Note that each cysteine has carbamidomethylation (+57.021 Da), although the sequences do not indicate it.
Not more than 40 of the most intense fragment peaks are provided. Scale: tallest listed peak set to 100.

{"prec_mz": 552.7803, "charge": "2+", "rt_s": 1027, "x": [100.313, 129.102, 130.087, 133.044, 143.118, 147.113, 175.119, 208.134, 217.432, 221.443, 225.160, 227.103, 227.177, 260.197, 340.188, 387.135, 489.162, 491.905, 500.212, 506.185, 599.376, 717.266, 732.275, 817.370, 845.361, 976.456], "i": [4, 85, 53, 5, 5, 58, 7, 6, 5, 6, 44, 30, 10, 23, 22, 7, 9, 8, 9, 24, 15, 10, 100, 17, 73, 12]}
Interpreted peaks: 147.11 is y1 +K, 260.20 is y2 +I, 599.38 is y5 +PEI, 976.46 is y8 +GCC, 506.19 is b4, 732.28 is b6 +PE, 845.36 is b7 +I, 129.10 is y1-H2O, 130.09 is y1-NH3, 489.16 is b4-NH3, 817.37 is a7, 227.10 is internal PE, 227.18 is internal II, 340.19 is internal PEI, 387.14 is internal CPE, 133.04 is immonium C(cam)
Interpretation: KGCCPEIIK, secure
PTMs: only the fixed ones; Calculated mass: 1103.5467 Da; Mass error: -0.6 ppm; Bonds covered: 5 of 8; Protein's organism: Acanthamoeba castellanii; Specificity: one end was not made by the enzyme

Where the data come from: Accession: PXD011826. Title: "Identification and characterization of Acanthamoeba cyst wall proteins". Species: Acanthamoeba castellanii str. Neff. The sample: strain: Neff; material: purified mature cyst walls. The protease here was trypsin.